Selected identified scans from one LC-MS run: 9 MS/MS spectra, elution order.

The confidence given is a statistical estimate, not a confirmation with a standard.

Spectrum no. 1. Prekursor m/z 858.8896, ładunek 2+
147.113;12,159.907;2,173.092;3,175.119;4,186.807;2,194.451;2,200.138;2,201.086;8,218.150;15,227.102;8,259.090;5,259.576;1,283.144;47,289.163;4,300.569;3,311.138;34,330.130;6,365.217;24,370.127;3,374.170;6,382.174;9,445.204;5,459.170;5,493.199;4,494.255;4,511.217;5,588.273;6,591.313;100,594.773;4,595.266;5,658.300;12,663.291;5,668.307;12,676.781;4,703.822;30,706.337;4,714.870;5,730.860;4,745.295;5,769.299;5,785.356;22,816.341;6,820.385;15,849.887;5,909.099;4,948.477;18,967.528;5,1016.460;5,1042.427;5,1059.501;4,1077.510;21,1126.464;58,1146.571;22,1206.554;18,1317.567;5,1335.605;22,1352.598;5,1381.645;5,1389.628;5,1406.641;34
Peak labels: 147.113 -> y1 +K; 218.150 -> y2 +A; 365.217 -> y3 +F; 494.255 -> y4 +E; 591.313 -> y5 +P; 706.337 -> y6 +D; 820.385 -> y7 +N; 948.477 -> y8 +K; 1077.510 -> y9 +E; 1206.554 -> y10 +E; 1335.605 -> y11 +E; 668.307 -> y11(2+); 1406.641 -> y12 +A; 703.822 -> y12(2+); 785.356 -> y13(2+) +Y; 311.138 -> b2 +FY; 382.174 -> b3 +A; 511.217 -> b4 +E; 769.299 -> b6 +EE; 1126.464 -> b9 +KND; 676.781 -> b11(2+) +PE; 200.138 -> y2-18; 1059.501 -> y9-18; 594.773 -> y10-18(2+); 595.266 -> y10-17(2+); 1389.628 -> y12-17; 283.144 -> a2; 849.887 -> parent-18(2+); 173.092 -> int. AE-28; 201.086 -> int. AE; 227.102 -> int. PE; 259.090 -> int. EE; 330.130 -> int. AEE; 374.170 -> int. PEF; 445.204 -> int. PEFA; 459.170 -> int. AEEE
Call: FYAEEEKNDPEFAK - confident, 99%
Modifications: none | Error: -1.9 ppm | Matched intensity: 83% | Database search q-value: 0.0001 | Order not fixed by the main ion series: none

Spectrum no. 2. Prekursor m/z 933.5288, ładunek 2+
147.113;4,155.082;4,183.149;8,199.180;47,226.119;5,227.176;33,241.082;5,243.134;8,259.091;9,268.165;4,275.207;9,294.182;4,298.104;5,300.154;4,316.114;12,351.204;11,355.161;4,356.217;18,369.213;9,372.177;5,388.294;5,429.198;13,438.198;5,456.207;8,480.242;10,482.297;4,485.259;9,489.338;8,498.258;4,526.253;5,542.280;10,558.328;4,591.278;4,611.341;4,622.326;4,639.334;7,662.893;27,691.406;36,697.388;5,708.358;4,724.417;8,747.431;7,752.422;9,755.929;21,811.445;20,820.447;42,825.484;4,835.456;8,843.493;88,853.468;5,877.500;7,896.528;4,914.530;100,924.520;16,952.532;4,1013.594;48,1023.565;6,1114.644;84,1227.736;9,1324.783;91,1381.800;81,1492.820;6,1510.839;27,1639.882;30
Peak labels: 147.113 -> y1 +K; 275.207 -> y2 +K; 388.294 -> y3 +I; 489.338 -> y4 +T; 843.493 -> y7 +PQE; 914.530 -> y8 +A; 1013.594 -> y9 +V; 1114.644 -> y10 +T; 1227.736 -> y11 +I; 1324.783 -> y12 +P; 662.893 -> y12(2+); 1381.800 -> y13 +G; 691.406 -> y13(2+); 1510.839 -> y14 +E; 755.929 -> y14(2+); 1639.882 -> y15 +E; 820.447 -> y15(2+); 227.176 -> b2 +II; 356.217 -> b3 +E; 485.259 -> b4 +E; 542.280 -> b5 +G; 639.334 -> b6 +P; 752.422 -> b7 +I; 853.468 -> b8 +T; 952.532 -> b9 +V; 1023.565 -> b10 +A; 825.484 -> y7-18; 896.528 -> y8-18; 1492.820 -> y14-18; 811.445 -> y15-18(2+); 835.456 -> b8-18; 199.180 -> a2; 611.341 -> a6; 724.417 -> a7; 924.520 -> parent-18(2+); 155.082 -> int. GP; 226.119 -> int. PQ; 241.082 -> int. EE-18; 243.134 -> int. IE; 259.091 -> int. EE; 268.165 -> int. GPI; 298.104 -> int. EEG-18; 316.114 -> int. EEG; 355.161 -> int. PQE; 369.213 -> int. GPIT; 372.177 -> int. IEE; 429.198 -> int. IEEG; 456.207 -> int. PQET; 482.297 -> int. PITVA; 697.388 -> int. PQETIK
Call: IIEEGPITVAPQETIKK - confident, 99%
Modifications: none | Error: -4.2 ppm | Matched intensity: 93% | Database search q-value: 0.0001 | Order not fixed by the main ion series: P11-E13

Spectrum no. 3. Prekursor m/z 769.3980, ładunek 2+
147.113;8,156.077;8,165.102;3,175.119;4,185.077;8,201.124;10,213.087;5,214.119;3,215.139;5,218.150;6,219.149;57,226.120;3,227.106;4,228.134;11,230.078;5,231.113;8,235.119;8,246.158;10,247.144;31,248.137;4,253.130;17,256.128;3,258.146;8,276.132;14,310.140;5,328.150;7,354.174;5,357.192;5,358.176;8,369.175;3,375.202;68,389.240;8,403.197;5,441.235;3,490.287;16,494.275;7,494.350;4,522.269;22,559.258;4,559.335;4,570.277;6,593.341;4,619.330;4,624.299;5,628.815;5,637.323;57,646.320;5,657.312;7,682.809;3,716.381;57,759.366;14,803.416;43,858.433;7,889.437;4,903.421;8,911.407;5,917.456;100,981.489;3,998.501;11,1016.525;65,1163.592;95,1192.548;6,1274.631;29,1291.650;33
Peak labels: 147.113 -> y1 +K; 389.240 -> y3 +LE; 490.287 -> y4 +T; 619.330 -> y5 +E; 716.381 -> y6 +P; 803.416 -> y7 +S; 917.456 -> y8 +N; 1016.525 -> y9 +V; 1163.592 -> y10 +F; 1291.650 -> y11 +Q; 247.144 -> b2 +FV; 375.202 -> b3 +Q; 522.269 -> b4 +F; 258.146 -> y2-18; 1274.631 -> y11-17; 637.323 -> y11-18(2+); 357.192 -> b3-18; 358.176 -> b3-17; 219.149 -> a2; 494.275 -> a4; 214.119 -> int. VN; 215.139 -> int. TL; 228.134 -> int. VQ; 248.137 -> int. QF-28; 276.132 -> int. QF; 310.140 -> int. PET-18; 328.150 -> int. PET; 441.235 -> int. PETL; 570.277 -> int. PETLE
Call: FVQFVNSPETLEK - confident, 99%
Modifications: none | Error: -0.6 ppm | Matched intensity: 78% | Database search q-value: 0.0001 | Order not fixed by the main ion series: F1-V2, L11-E12

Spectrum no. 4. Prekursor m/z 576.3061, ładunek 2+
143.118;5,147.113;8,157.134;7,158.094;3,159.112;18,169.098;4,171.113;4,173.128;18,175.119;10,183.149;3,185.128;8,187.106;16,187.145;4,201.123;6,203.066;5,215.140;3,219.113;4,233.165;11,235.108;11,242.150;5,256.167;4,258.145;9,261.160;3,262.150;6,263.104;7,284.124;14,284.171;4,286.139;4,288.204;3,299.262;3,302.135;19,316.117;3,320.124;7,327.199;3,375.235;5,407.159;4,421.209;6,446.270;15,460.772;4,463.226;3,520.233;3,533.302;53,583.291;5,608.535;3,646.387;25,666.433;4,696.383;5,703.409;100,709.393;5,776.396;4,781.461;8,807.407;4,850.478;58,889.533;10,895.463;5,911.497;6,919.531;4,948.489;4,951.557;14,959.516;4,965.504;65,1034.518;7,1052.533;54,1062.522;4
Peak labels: 175.119 -> y1 +R; 262.150 -> y2 +S; 375.235 -> y3 +L; 446.270 -> y4 +A; 533.302 -> y5 +S; 646.387 -> y6 +L; 703.409 -> y7 +G; 850.478 -> y8 +F; 965.504 -> y9 +D; 1052.533 -> y10 +S; 187.106 -> b2 +VS; 302.135 -> b3 +D; 158.094 -> y1-17; 1034.518 -> y10-18; 169.098 -> b2-18; 284.124 -> b3-18; 159.112 -> a2; 143.118 -> int. GL-28; 157.134 -> int. AL-28; 171.113 -> int. GL; 173.128 -> int. LS-28; 185.128 -> int. AL; 201.123 -> int. LS; 203.066 -> int. SD; 235.108 -> int. DF-28; 258.145 -> int. GLS; 263.104 -> int. DF; 320.124 -> int. DFG; 407.159 -> int. SDFG
Call: VSDFGLSALSR - confident, 99%
Modifications: none | Error: -0.5 ppm | Matched intensity: 77% | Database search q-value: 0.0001 | Order not fixed by the main ion series: none

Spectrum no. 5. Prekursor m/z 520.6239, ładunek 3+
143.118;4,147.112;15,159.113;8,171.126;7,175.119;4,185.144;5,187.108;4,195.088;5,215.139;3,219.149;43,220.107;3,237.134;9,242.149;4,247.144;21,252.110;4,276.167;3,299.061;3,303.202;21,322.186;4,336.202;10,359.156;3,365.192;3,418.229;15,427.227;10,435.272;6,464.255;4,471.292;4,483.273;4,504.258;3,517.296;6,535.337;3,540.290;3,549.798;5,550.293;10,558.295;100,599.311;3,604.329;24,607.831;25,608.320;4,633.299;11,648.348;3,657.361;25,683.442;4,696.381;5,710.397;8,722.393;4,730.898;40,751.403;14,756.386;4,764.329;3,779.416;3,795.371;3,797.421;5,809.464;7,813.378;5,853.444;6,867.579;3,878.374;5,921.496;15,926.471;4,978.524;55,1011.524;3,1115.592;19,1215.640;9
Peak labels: 147.112 -> y1 +K; 303.202 -> y3 +GV; 418.229 -> y4 +D; 517.296 -> y5 +V; 604.329 -> y6 +S; 751.403 -> y7 +F; 921.496 -> y9 +GL; 978.524 -> y10 +G; 1115.592 -> y11 +H; 558.295 -> y11(2+); 607.831 -> y12(2+) +V; 657.361 -> y13(2+) +V; 730.898 -> y14(2+) +F; 247.144 -> b2 +VF; 696.381 -> b7; 809.464 -> b8 +L; 599.311 -> y12-17(2+); 219.149 -> a2; 159.113 -> int. SV-28; 187.108 -> int. SV; 195.088 -> int. HG; 237.134 -> int. VH; 252.110 -> int. HGG; 336.202 -> int. VVH; 359.156 -> int. SVDG; 365.192 -> int. HGGL; 483.273 -> int. FVVH
Call: VFVVHGGLFSVDGVK - confident, 99%
Modifications: none | Error: -0.6 ppm | Matched intensity: 74% | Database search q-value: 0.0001 | Order not fixed by the main ion series: G13-V14

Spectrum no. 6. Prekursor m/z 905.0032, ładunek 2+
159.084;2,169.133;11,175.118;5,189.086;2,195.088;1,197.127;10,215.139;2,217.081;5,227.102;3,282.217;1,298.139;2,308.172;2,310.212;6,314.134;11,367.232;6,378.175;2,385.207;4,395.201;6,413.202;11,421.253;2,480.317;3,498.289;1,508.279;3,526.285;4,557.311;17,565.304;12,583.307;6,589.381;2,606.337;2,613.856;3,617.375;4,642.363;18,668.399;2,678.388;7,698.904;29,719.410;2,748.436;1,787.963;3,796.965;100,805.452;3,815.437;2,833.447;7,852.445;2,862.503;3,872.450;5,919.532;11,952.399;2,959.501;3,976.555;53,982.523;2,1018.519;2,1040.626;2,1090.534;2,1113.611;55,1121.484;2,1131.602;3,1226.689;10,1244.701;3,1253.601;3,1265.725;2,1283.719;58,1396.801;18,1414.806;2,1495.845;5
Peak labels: 175.118 -> y1 +R; 395.201 -> y3 +GY; 508.279 -> y4 +I; 565.304 -> y5 +G; 678.388 -> y6 +L; 862.503 -> y8 +AL; 919.532 -> y9 +G; 976.555 -> y10 +G; 1113.611 -> y11 +H; 557.311 -> y11(2+); 1226.689 -> y12 +L; 613.856 -> y12(2+); 1283.719 -> y13 +G; 642.363 -> y13(2+); 1396.801 -> y14 +I; 698.904 -> y14(2+); 748.436 -> y15(2+) +V; 796.965 -> y16(2+) +P; 217.081 -> b2 +SE; 314.134 -> b3 +P; 413.202 -> b4 +V; 526.285 -> b5 +I; 583.307 -> b6 +G; 833.447 -> b8 +LH; 1018.519 -> b11 +GGA; 1131.602 -> b12 +L; 1244.701 -> b13 +L; 1414.806 -> b15 +GI; 378.175 -> y3-17; 815.437 -> b8-18; 872.450 -> b9-18; 189.086 -> a2; 385.207 -> a4; 498.289 -> a5; 805.452 -> a8; 169.133 -> int. PV-28; 195.088 -> int. HG; 197.127 -> int. PV; 227.102 -> int. EP; 308.172 -> int. GLH; 310.212 -> int. PVI; 367.232 -> int. PVIG; 421.253 -> int. IGLH; 480.317 -> int. PVIGL; 617.375 -> int. PVIGLH
Call: SEPVIGLHGGALLGIGYR - confident, 99%
Modifications: none | Error: -1.4 ppm | Matched intensity: 93% | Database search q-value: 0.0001 | Order not fixed by the main ion series: S1-E2, G16-Y17

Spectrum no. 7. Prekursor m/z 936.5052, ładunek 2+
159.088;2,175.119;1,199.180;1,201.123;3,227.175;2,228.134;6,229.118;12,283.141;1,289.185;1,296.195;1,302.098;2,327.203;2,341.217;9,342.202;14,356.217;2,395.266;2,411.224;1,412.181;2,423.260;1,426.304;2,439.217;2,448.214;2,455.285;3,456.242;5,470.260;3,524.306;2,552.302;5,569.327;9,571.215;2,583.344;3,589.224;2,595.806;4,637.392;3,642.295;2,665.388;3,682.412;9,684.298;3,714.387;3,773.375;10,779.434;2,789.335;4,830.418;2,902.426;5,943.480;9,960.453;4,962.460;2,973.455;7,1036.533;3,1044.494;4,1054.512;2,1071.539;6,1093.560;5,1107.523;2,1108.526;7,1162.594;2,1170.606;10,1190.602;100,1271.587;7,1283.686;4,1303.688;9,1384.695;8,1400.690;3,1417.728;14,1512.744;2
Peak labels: 289.185 -> y3 +AAK; 779.434 -> y7; 1036.533 -> y10 +GAE; 1093.560 -> y11 +G; 1190.602 -> y12 +P; 595.806 -> y12(2+); 1303.688 -> y13 +L; 1417.728 -> y14 +N; 229.118 -> b2 +VE; 342.202 -> b3 +L; 455.285 -> b4 +L; 569.327 -> b5 +N; 682.412 -> b6 +L; 1400.690 -> y14-17; 552.302 -> b5-17; 665.388 -> b6-17; 201.123 -> a2; 199.180 -> int. LL-28; 227.175 -> int. LL; 228.134 -> int. LN; 283.141 -> int. PGGA; 341.217 -> int. LLN; 356.217 -> int. ELL; 412.181 -> int. PGGAE; 470.260 -> int. ELLN
Call: VELLNLPGGAETFELAAK - confident, 99%
Modifications: none | Error: -4.4 ppm | Matched intensity: 62% | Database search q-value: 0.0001 | Order not fixed by the main ion series: V1-E2, G9-E11, T12-L15, A16-K18

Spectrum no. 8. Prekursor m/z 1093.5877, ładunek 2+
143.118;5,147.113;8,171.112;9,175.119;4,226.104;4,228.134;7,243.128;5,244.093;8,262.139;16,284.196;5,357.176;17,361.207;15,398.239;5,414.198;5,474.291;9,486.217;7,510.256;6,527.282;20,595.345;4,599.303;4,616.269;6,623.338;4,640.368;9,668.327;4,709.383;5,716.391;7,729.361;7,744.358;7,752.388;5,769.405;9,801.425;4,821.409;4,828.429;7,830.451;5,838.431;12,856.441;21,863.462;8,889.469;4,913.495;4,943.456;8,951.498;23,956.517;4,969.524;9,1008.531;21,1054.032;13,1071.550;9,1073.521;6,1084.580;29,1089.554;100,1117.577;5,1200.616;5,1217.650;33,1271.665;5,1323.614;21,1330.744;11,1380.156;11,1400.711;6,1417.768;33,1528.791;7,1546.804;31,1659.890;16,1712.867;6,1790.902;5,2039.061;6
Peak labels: 147.113 -> y1 +K; 262.139 -> y2 +D; 361.207 -> y3 +V; 474.291 -> y4 +L; 716.391 -> y6 +NQ; 863.462 -> y7 +F; 1089.554 -> y9 +PE; 1217.650 -> y10 +K; 1330.744 -> y11 +L; 1417.768 -> y12 +S; 709.383 -> y12(2+); 1546.804 -> y13 +E; 1659.890 -> y14 +L; 830.451 -> y14(2+); 1008.531 -> y17(2+) +INE; 171.112 -> b2 +AV; 284.196 -> b3 +I; 398.239 -> b4 +N; 527.282 -> b5 +E; 640.368 -> b6 +L; 769.405 -> b7 +E; 856.441 -> b8 +S; 969.524 -> b9 +L; 1712.867 -> b15; 913.495 -> b16(2+) +L; 1071.550 -> y9-18; 1200.616 -> y10-17; 1528.791 -> y13-18; 510.256 -> b5-17; 623.338 -> b6-17; 752.388 -> b7-17; 838.431 -> b8-18; 143.118 -> a2; 1084.580 -> parent-18(2+); 228.134 -> int. IN; 244.093 -> int. NE; 357.176 -> int. INE; 486.217 -> int. NELE; 616.269 -> int. PEFNQ
Call: AVINELESLKPEFNQLVDK - confident, 99%
Modifications: none | Error: -1.0 ppm | Matched intensity: 76% | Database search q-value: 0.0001 | Order not fixed by the main ion series: A1-V2, P11-E12, N14-Q15

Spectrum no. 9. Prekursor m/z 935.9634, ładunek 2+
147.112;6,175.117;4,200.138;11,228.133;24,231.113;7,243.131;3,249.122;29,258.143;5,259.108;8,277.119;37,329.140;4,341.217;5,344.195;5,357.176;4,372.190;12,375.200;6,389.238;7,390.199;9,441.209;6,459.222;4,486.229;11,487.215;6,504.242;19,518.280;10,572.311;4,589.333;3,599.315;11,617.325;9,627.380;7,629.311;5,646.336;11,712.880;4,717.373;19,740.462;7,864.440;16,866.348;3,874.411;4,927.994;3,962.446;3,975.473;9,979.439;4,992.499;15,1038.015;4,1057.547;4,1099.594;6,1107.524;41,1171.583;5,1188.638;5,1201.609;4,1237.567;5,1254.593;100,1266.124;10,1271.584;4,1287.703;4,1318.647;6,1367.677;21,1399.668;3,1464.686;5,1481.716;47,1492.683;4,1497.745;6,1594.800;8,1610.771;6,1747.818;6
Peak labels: 147.112 -> y1 +K; 389.238 -> y3 +LE; 518.280 -> y4 +E; 646.336 -> y5 +Q; 717.373 -> y6 +A; 864.440 -> y7 +F; 992.499 -> y8 +Q; 1107.524 -> y9 +D; 1254.593 -> y10 +F; 1367.677 -> y11 +I; 1481.716 -> y12 +N; 1594.800 -> y13 +I; 277.119 -> b2 +EF; 390.199 -> b3 +I; 504.242 -> b4 +N; 617.325 -> b5 +I; 258.143 -> y2-18; 629.311 -> y5-17; 975.473 -> y8-17; 1237.567 -> y10-17; 259.108 -> b2-18; 372.190 -> b3-18; 486.229 -> b4-18; 487.215 -> b4-17; 599.315 -> b5-18; 249.122 -> a2; 589.333 -> a5; 200.138 -> int. IN-28; 228.133 -> int. IN; 243.131 -> int. EL; 341.217 -> int. INI; 375.200 -> int. FIN
Call: EFINIFDQFAQELEK - confident, 99%
Modifications: none | Error: -1.4 ppm | Matched intensity: 77% | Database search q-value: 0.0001 | Order not fixed by the main ion series: E1-F2, L13-E14

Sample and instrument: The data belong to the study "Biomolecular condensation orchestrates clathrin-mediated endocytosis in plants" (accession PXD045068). Source organism: Arabidopsis thaliana. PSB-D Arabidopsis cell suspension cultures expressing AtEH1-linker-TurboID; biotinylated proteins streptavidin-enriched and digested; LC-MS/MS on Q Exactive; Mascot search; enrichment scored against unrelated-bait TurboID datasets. Sample conditions: strain: PSB-D; material: cell suspension culture. Digested with trypsin. MS instrument: Q Exactive.